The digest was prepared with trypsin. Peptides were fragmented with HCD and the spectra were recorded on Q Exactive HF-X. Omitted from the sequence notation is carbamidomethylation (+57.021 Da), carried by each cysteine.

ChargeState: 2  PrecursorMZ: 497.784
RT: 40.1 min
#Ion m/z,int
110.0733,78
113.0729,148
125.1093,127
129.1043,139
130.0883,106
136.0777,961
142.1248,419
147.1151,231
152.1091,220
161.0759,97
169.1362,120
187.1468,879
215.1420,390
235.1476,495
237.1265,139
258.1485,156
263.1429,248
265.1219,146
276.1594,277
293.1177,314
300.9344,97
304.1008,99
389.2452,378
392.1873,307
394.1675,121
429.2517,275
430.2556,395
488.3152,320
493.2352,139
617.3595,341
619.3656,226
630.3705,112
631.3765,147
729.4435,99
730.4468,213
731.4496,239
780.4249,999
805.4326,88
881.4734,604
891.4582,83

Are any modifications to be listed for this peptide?
No, none to report.

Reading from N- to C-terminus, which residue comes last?
K, lysine.

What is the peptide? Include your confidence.
LTYEVIEK
Estimated confidence: 0.99

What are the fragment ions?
[(129.10, "y1-H2O"), (130.09, "y1-NH3"), (136.08, "immonium Y"), (147.12, "y1"), (187.15, "a2"), (215.14, "b2"), (237.13, "int(TY-CO)"), (258.15, "y2-H2O"), (265.12, "int(TY)"), (276.16, "y2"), (293.12, "int(YE)"), (389.25, "y3"), (392.19, "int(YEV)"), (394.17, "int(TYE)"), (488.32, "y4"), (493.24, "int(TYEV)"), (617.36, "y5"), (780.42, "y6"), (881.47, "y7")]

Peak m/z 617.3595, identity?
The signal at m/z 617.3595 corresponds to y5, namely the last 5 residues (EVIEK), charge 1+.

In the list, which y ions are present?
y1, y2, y3, y4, y5, y6 and y7.